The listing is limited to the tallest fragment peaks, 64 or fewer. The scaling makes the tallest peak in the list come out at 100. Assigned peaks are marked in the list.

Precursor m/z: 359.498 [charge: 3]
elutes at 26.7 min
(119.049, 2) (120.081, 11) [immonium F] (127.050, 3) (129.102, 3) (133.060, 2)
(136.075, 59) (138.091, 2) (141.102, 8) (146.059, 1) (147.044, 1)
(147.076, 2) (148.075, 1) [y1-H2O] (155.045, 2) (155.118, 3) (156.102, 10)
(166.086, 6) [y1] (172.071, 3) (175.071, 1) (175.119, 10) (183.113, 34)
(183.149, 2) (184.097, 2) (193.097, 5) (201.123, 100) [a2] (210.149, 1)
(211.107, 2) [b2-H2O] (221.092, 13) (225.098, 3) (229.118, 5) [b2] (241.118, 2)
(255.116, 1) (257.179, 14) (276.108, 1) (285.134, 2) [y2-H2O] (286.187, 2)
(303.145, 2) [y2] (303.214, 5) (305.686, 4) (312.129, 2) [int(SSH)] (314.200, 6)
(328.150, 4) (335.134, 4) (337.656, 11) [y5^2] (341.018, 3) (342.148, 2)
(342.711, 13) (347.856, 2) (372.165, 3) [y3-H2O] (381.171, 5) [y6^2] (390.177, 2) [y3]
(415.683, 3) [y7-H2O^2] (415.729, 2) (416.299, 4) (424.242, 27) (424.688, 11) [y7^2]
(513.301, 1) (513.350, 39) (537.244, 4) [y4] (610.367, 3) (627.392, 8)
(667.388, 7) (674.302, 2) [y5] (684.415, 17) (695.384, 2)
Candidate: EVSSHFSHF 0.99
PTMs: none
Formula: C49H65N13O15
Calculated mass: 1075.4723 Da
Matched intensity: 33%
Backbone bonds with an ion: 7 of 8
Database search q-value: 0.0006
Protein's organism: Homo sapiens
Residues the ladder does not order: E1-V2

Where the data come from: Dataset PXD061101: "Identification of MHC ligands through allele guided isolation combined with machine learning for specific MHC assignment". organism=Homo sapiens. Sample preparation did not include digestion with a protease. MS2 spectra: HCD, acquired on Q Exactive.